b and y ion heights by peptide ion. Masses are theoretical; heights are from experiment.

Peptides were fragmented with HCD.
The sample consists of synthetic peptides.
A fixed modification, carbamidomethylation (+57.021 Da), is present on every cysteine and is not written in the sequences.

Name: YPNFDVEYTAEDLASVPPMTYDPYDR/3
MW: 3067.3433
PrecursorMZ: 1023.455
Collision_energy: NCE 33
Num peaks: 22
175.119 135 y1+
522.235 20 b4+
550.262 728 y4+
579.250 74 y9++
627.777 465 y10++
637.262 59 b5+
665.289 49 y5+
736.330 72 b6+
828.352 44 y6+
865.373 142 b7+
929.400 95 y7+
1028.436 122 b8+
1060.440 51 y8+
1129.484 71 b9+
1157.493 131 y9+
1200.521 70 b10+
1254.546 999 y10+
1329.563 40 b11+
1353.614 30 y11+
1440.646 32 y12+
1444.590 293 b12+
1511.683 25 y13+

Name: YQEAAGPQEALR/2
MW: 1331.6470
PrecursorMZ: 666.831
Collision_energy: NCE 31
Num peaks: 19
175.119 922 y1+
288.203 129 y2+
292.129 596 b2+
359.240 236 y3+
385.711 64 y7++
421.172 177 b3+
421.230 66 y8++
488.283 9 y4+
492.209 83 b4+
585.299 14 y11++
616.341 60 y5+
620.267 22 b6+
713.394 308 y6+
770.416 637 y7+
841.453 704 y8+
912.490 247 y9+
1041.532 999 y10+
1045.458 32 b10+
1169.591 8 y11+

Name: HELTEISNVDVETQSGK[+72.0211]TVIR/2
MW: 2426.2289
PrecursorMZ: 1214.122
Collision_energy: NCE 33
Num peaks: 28
175.119 307 y1+
267.109 999 b2+
288.203 87 y2+
380.193 350 b3+
387.271 58 y3+
481.241 178 b4+
488.319 103 y4+
610.283 627 b5+
723.367 375 b6+
745.457 72 y6+
810.399 124 b7+
832.489 186 y7+
924.442 85 b8+
960.547 122 y8+
1023.511 201 b9+
1024.529 95 y18++
1061.595 285 y9+
1138.537 135 b10+
1190.638 429 y10+
1237.606 87 b11+
1289.706 490 y11+
1366.649 67 b12+
1404.733 630 y12+
1503.801 259 y13+
1617.844 273 y14+
1704.876 819 y15+
1817.960 250 y16+
1947.003 103 y17+

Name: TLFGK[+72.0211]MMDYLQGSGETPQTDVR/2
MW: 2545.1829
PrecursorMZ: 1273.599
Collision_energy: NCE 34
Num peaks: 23
175.119 219 y1+
215.139 192 b2+
274.187 999 y2+
362.207 43 b3+
389.214 91 y3+
490.262 91 y4+
619.345 74 b5+
715.373 753 y6+
750.385 58 b6+
816.421 300 y7+
881.426 45 b7+
945.464 47 y8+
996.453 62 b8+
1002.485 241 y9+
1089.517 210 y10+
1146.539 661 y11+
1274.597 328 y12+
1387.681 312 y13+
1550.745 188 y14+
1665.771 113 y15+
1796.812 133 y16+
1927.852 63 y17+
1928.877 144 b17+

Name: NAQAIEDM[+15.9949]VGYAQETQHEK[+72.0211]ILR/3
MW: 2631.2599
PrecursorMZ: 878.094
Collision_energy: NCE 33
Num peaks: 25
175.119 852 y1+
186.087 424 b2+
288.203 450 y2+
314.146 999 b3+
385.183 763 b4+
401.287 151 y3+
498.267 139 b5+
601.403 274 y4+
712.878 439 y11++
730.446 305 y5+
794.410 112 y12++
822.921 898 y13++
867.505 451 y6+
872.455 284 y14++
995.563 123 y7+
1068.007 164 y17++
1096.611 401 y8+
1124.549 147 y18++
1160.068 120 y19++
1225.654 403 y9+
1353.712 524 y10+
1407.621 207 b13+
1424.749 525 y11+
1587.812 202 y12+
1644.834 531 y13+

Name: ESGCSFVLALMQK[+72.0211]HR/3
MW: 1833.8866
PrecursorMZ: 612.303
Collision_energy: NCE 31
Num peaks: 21
175.119 540 y1+
217.082 132 b2+
256.651 20 y3++
312.178 378 y2+
320.680 65 y4++
386.200 162 y5++
442.742 127 y6++
478.261 553 y7++
512.294 384 y3+
534.803 673 y8++
584.337 539 y9++
640.353 651 y4+
657.871 433 y10++
701.387 999 y11++
771.393 847 y5+
809.913 176 y13++
884.477 938 y6+
955.514 687 y7+
1068.598 706 y8+
1167.667 124 y9+
1401.767 33 y11+